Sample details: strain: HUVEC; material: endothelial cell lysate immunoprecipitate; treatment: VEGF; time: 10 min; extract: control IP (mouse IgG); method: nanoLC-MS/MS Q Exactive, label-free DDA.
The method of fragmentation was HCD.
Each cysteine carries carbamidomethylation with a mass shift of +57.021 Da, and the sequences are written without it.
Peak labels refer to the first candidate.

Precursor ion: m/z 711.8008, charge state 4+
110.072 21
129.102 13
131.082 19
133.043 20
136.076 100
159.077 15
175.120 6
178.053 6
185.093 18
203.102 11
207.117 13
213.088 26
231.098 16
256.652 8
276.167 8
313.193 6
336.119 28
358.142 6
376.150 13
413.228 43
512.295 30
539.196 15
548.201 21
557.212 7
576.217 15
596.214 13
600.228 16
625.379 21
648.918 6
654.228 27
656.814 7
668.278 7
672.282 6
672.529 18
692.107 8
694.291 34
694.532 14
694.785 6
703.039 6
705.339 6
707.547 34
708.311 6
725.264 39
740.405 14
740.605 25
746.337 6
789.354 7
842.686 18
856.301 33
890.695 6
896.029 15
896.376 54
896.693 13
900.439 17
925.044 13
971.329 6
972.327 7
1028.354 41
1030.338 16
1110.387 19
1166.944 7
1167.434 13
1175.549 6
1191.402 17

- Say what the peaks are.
  175.120 [y1 +R] | 276.167 [y2 +T] | 413.228 [y3 +H] | 207.117 [y3^2] | 512.295 [y4 +V] | 256.652 [y4^2] | 625.379 [y5 +L] | 313.193 [y5^2] | 740.405 [y6 +D] | 900.439 [y7 +C] | 656.814 [y11^2] | 705.339 [y12^2 +P] | 746.337 [y18^3] | 789.354 [y19^3 +E] | 842.686 [y20^3 +C] | 896.029 [y21^3 +C] | 672.282 [y21^4] | 925.044 [y22^3 +S] | 159.077 [b2 +AS] | 557.212 [b13^3] | 576.217 [b14^3 +G] | 648.918 [b16^3 +AF] | 1110.387 [b18^2 +CD] | 740.605 [b18^3] | 1166.944 [b19^2 +L] | 890.695 [b22^3 +VHT] | 131.082 [a2] | 707.547 [p-NH3^4] | 110.072 [imm(H)] | 133.043 [imm(C(cam))] | 672.529 [y21^4 iso1]

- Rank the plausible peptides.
  ASCCEDRVHCCPHGAFCDLVHTR
Est. probability: 99%
Close rivals: nothing close